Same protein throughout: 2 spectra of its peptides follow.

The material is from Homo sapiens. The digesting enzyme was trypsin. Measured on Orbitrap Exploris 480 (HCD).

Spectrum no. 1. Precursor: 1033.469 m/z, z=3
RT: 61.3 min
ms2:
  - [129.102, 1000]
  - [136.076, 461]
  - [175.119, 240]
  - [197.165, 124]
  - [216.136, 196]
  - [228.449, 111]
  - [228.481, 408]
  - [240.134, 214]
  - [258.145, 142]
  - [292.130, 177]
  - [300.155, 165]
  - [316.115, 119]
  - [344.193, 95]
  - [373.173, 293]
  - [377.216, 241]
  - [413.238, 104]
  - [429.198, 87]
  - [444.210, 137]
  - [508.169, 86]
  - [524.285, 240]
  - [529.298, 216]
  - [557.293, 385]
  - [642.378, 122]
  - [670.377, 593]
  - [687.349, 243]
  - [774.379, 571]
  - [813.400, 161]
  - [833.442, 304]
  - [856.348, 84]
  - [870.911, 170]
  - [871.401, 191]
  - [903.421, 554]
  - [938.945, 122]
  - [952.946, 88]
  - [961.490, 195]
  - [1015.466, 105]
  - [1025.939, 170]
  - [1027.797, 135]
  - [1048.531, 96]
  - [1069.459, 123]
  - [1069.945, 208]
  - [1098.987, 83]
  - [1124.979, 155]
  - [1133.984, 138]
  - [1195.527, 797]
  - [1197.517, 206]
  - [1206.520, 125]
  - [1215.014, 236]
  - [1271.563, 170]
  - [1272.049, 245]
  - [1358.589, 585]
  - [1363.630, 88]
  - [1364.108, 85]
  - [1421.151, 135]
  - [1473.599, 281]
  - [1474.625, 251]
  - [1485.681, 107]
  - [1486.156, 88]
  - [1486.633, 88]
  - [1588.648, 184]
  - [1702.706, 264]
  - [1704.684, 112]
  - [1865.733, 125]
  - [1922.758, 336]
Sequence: KEDALLYQSKGYNDDYYEESYFTTR
Confidence in the match: secure, 99%
Assignments:
- y1, 175.12
- y3, 377.22
- y4, 524.29
- y5, 687.35
- y6, 774.38
- y7, 903.42
- y9, 1195.53
- y10, 1358.59
- y11, 1473.60
- y12, 1588.65
- y13, 1702.71
- y14, 1865.73
- y15, 1922.76
- y16++, 1025.94
- y17++, 1069.46
- y19++, 1215.01
- y20++, 1271.56
- y22++, 1363.63
- y23++, 1421.15
- b2, 258.15
- b3, 373.17
- b4, 444.21
- b5, 557.29
- b6, 670.38
- b7, 833.44
- b8, 961.49
- b9, 1048.53
- b14++, 813.40
- b15++, 870.91
- b20++, 1206.52
- y18-NH3++, 1124.98
- b2-H2O, 240.13
- b20-H2O++, 1197.52
- a5, 529.30
- a6, 642.38
- precursor-NH3+++, 1027.80
- internal SK, 216.14
- internal YQ, 292.13
- internal DAL, 300.16
- internal EDA, 316.12
- internal QSK, 344.19
- internal DALL, 413.24
- internal EDAL, 429.20
- internal YNDD, 508.17
- imm Y, 136.08

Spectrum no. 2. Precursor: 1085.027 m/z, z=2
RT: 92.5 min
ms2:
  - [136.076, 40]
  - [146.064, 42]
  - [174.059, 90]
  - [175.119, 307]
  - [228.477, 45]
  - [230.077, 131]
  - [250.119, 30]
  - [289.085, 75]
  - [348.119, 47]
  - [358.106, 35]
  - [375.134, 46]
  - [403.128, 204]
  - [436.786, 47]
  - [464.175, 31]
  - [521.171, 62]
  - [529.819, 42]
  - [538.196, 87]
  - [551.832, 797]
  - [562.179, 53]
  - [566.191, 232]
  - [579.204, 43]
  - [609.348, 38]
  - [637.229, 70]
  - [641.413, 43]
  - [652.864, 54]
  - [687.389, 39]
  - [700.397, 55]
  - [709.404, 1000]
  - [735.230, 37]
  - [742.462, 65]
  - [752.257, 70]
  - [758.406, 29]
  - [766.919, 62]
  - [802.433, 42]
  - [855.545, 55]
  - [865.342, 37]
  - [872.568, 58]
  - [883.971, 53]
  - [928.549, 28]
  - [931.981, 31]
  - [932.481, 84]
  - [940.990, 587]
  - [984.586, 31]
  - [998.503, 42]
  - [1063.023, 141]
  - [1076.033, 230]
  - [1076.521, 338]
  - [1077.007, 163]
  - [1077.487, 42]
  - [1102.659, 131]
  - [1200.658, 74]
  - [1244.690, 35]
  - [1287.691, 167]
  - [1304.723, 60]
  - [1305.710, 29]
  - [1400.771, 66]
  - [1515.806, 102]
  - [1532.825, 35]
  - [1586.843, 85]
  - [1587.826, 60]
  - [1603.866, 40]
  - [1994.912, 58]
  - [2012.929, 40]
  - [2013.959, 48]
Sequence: [+42.0106]-MDNYADLSDTELTTLLRR
Confidence in the match: secure, 99%
Assignments:
- y1, 175.12
- y7, 872.57
- y9, 1102.66
- y9++, 551.83
- y10++, 609.35
- y11, 1304.72
- y11++, 652.86
- y12++, 709.40
- y13, 1532.83
- y13++, 766.92
- y14, 1603.87
- y14++, 802.43
- y15++, 883.97
- y16++, 940.99
- y17++, 998.50
- b1, 174.06
- b2, 289.09
- b3, 403.13
- b4, 566.19
- b5, 637.23
- b6, 752.26
- b7, 865.34
- y5-NH3, 641.41
- y6-NH3, 742.46
- y7-NH3, 855.55
- y8-NH3, 984.59
- y10-NH3, 1200.66
- y11-NH3, 1287.69
- y12-NH3, 1400.77
- y12-H2O++, 700.40
- y13-NH3, 1515.81
- y13-NH3++, 758.41
- y14-NH3, 1586.84
- y16-H2O++, 931.98
- y16-NH3++, 932.48
- b6-NH3, 735.23
- a1, 146.06
- a3, 375.13
- a4, 538.20
- precursor-H2O++, 1076.03
- precursor-NH3++, 1076.52
- internal DN, 230.08
- internal DNYA, 464.18
- imm Y, 136.08

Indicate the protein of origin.
Emerin (EMD, P50402).

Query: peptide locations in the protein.
MDNYADLSDTELTTLLRR (1-18), KEDALLYQSKGYNDDYYEESYFTTR (79-103).

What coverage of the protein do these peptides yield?
The coverage comes to 43 of 254 residues, or 17%.